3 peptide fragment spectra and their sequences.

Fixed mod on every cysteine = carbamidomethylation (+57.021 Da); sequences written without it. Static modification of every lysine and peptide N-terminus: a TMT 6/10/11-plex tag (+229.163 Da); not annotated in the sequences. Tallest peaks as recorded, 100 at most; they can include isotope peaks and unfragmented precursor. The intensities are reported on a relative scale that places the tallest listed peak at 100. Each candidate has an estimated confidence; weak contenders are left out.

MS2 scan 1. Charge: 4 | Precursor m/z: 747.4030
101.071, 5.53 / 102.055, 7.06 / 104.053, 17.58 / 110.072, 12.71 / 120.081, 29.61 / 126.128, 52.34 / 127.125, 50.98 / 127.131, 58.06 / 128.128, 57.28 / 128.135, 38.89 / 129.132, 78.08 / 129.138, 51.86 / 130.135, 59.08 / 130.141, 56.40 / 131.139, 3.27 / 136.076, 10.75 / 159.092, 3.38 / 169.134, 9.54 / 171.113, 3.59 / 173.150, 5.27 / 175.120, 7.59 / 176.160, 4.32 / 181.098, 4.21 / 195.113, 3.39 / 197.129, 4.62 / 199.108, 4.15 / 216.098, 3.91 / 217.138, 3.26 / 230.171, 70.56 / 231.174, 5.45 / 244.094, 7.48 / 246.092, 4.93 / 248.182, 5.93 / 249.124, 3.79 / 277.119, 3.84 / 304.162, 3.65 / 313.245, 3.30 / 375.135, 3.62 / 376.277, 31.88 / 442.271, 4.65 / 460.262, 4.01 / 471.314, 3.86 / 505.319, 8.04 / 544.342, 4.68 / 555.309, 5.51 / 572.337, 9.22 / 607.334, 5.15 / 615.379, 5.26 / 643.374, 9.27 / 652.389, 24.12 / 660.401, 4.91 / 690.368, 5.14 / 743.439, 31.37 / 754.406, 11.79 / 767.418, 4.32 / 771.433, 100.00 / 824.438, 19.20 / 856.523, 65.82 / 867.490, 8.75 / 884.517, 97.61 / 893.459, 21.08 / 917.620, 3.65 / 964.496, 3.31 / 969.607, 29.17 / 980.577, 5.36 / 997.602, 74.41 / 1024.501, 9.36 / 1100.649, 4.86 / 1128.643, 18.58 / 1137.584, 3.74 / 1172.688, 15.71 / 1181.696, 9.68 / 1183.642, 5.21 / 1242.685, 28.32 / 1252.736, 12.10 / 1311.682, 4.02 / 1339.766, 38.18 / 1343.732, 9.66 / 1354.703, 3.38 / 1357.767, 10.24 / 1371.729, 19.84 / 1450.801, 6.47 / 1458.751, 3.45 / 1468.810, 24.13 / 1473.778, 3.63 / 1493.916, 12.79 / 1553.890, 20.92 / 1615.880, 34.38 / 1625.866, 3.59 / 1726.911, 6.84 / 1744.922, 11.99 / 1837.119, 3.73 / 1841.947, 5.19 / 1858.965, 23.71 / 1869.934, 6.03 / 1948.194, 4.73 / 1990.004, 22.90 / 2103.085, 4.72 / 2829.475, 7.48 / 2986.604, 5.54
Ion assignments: immonium Q (101.071), immonium E (102.055), immonium M (104.053), immonium F (120.081), tag reporter (126.128), tag reporter (127.125), tag reporter (127.131), tag reporter (128.128), tag reporter (128.135), tag reporter (129.132), tag reporter (129.138), tag reporter (130.135), tag reporter (130.141), tag reporter (131.139), int. NE-28 (216.098), intact tag (230.171), intact tag isotope (231.174), int. NE (244.094), int. MN (246.092), int. EF-28 (249.124), int. EF (277.119), int. MNE (375.135), y1 (376.277), y2 (505.319), a3 (544.342), b3-17 (555.309), b3 (572.337), a4 (615.379), b4 (643.374), y3 (652.389), a5 (743.439), b5-17 (754.406), y4 (767.418), b5 (771.433), y5 (824.438), a6 (856.523), b6-17 (867.490), b6 (884.517), a7 (969.607), b7-17 (980.577), b7 (997.602), a8 (1100.649), b8 (1128.643), y6 (1181.696), b9 (1242.685), y7 (1252.736), y8 (1339.766), a10 (1343.732), b10-17 (1354.703), b10 (1371.729), y9-18 (1450.801), y9 (1468.810), y10 (1615.880), y11-18 (1726.911), y11 (1744.922), y12-17 (1841.947), y12 (1858.965), y13 (1990.004), y14 (2103.085), parent (2986.604)
Likeliest peptide: RGEAQLLMNEFESAKGDFEK, probability 99%
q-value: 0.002

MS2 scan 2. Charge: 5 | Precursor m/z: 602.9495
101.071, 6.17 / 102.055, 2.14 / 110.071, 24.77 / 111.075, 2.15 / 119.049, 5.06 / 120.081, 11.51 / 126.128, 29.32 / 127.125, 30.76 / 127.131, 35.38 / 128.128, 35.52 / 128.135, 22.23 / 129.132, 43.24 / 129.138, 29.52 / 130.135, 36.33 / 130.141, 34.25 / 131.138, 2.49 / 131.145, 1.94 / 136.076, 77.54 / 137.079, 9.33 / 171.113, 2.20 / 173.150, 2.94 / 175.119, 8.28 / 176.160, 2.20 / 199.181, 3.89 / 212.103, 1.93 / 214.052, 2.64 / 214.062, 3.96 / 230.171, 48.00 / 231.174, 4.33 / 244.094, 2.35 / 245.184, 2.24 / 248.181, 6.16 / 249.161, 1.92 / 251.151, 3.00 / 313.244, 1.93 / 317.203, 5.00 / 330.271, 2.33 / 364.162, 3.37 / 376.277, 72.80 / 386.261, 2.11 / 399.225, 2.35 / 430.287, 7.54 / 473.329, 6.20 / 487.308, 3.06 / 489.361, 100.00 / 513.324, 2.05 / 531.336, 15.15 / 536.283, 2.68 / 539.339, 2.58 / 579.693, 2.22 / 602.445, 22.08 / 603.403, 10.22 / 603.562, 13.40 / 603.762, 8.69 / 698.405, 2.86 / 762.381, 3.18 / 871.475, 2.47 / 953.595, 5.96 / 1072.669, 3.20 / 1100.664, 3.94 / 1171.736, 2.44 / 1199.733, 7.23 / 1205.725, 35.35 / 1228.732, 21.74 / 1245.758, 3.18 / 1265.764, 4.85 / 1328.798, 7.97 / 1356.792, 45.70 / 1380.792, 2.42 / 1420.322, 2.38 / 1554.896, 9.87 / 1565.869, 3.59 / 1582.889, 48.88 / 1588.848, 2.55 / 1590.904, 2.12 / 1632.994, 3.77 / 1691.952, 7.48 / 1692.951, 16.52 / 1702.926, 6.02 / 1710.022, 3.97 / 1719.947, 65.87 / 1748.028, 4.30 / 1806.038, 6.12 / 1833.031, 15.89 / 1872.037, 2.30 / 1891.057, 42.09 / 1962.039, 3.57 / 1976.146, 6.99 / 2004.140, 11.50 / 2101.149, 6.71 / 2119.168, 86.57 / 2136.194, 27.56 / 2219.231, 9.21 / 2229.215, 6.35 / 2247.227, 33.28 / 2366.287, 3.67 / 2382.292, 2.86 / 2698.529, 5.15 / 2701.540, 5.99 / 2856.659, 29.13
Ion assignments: immonium Q (101.071), immonium E (102.055), immonium H (110.071), immonium H isotope (111.075), tag reporter (126.128), tag reporter (127.125), tag reporter (127.131), tag reporter (128.128), tag reporter (128.135), tag reporter (129.132), tag reporter (129.138), tag reporter (130.135), tag reporter (130.141), tag reporter (131.138), tag reporter (131.145), immonium Y (136.076), immonium Y isotope (137.079), int. LG (171.113), int. PN (212.103), intact tag (230.171), intact tag isotope (231.174), int. NE (244.094), y2^2+ (245.184), int. HL (251.151), b1 (317.203), int. PEH (364.162), y1 (376.277), int. LGLD (399.225), b2 (430.287), int. EK (487.308), y2 (489.361), b3-18 (513.324), b3 (531.336), int. PNEK (698.405), b6 (871.475), b7 (1228.732), a8 (1328.798), b8 (1356.792), a10 (1554.896), b10-17 (1565.869), b10 (1582.889), a11 (1691.952), b11-17 (1702.926), b11 (1719.947), b12 (1833.031), b13-18 (1872.037), b15-17 (2101.149), b16-17 (2229.215)
Likeliest peptide: SITPNEKQPEHLGLDQYIIK, probability 99%
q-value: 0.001

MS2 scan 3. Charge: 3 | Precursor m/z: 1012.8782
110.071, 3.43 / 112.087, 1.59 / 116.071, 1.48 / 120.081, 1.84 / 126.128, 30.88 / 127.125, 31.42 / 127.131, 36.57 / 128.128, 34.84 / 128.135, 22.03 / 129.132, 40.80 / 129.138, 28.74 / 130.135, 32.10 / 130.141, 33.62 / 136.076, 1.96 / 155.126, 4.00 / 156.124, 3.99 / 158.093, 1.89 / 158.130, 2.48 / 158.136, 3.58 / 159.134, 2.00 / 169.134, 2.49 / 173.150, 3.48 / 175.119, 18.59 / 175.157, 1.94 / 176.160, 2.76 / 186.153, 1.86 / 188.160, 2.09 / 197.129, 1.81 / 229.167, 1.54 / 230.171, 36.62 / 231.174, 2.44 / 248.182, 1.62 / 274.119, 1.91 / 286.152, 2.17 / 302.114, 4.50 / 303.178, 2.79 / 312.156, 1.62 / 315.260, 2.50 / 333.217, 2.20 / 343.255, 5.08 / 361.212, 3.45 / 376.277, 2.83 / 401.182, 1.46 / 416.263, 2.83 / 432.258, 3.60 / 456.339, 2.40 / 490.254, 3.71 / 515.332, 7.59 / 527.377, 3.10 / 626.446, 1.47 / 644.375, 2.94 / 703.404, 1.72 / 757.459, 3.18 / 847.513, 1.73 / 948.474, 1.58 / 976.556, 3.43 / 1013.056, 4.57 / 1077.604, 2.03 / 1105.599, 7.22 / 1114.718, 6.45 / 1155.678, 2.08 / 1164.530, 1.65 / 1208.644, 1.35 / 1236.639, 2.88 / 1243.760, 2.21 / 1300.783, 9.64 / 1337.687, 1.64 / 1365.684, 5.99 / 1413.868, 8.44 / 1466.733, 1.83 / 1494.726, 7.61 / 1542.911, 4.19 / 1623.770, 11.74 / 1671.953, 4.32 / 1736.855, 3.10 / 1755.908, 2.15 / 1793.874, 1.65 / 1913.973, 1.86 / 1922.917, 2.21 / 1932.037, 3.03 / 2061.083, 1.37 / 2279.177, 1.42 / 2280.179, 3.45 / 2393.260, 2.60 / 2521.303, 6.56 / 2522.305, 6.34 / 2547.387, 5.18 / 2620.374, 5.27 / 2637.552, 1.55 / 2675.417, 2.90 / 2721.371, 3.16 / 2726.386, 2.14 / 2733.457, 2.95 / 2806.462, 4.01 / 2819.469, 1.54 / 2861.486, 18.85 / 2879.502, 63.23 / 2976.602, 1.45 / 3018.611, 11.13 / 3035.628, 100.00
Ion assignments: immonium R-17 (112.087), tag reporter (126.128), tag reporter (127.125), tag reporter (127.131), tag reporter (128.128), tag reporter (128.135), tag reporter (129.132), tag reporter (129.138), tag reporter (130.135), tag reporter (130.141), y1-17 (158.093), y1 (175.119), intact tag (230.171), intact tag isotope (231.174), y2-17 (286.152), y2 (303.178), a1 (333.217), b1 (361.212), y3 (416.263), b2 (490.254), y4 (515.332), y5 (644.375), y6 (757.459), b3 (847.513), b4 (976.556), a5 (1077.604), b5 (1105.599), y7 (1114.718), a6 (1208.644), b6 (1236.639), y8 (1243.760), y9 (1300.783), a7 (1337.687), b7 (1365.684), y10 (1413.868), a8 (1466.733), b8 (1494.726), y11 (1542.911), b9 (1623.770), y12 (1671.953), b10 (1736.855), b11 (1793.874), b12 (1922.917), y14 (1932.037), y15 (2061.083), b13 (2280.179), b14 (2393.260), y17 (2547.387)
Likeliest peptide: MEKEEMEEELGEKIEVLQR, probability 99%
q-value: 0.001

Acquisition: Sample from Homo sapiens. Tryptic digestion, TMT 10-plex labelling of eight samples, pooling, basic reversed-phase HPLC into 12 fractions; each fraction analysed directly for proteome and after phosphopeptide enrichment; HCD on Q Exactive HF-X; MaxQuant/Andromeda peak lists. Proteins were subjected to digestion with trypsin. Spectra from Q Exactive HF-X. The software merged each recognised isotope cluster into one peak at charge 1.